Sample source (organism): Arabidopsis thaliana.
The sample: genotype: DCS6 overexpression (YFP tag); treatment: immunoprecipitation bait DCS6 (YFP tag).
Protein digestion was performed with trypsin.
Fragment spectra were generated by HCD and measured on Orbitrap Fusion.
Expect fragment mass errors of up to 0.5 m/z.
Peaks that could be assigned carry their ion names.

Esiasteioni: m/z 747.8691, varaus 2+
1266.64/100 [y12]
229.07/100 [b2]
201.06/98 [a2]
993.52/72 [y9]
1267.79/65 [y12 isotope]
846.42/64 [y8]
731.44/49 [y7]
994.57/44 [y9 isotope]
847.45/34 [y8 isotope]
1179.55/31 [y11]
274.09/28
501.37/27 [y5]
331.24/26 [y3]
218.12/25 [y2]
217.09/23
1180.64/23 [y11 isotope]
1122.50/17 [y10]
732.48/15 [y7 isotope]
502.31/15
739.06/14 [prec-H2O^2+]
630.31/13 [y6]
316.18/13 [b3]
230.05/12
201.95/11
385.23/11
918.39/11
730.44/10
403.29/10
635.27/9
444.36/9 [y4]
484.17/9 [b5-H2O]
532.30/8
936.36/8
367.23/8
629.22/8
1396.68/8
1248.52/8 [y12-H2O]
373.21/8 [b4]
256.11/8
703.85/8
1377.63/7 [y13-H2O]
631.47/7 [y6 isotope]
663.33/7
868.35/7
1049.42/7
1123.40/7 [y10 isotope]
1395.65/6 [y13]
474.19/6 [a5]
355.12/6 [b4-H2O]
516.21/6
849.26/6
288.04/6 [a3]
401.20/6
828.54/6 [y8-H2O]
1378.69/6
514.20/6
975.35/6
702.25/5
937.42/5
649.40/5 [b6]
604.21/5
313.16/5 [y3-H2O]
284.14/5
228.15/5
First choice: VESGEFDTEGLLAK, probability 0.99
Modifications: none
Elemental formula: C65H103N15O25
Monoisotopic mass: 1493.7250 Da
Explained intensity: 77%
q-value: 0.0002
Specificity: one end was not made by the enzyme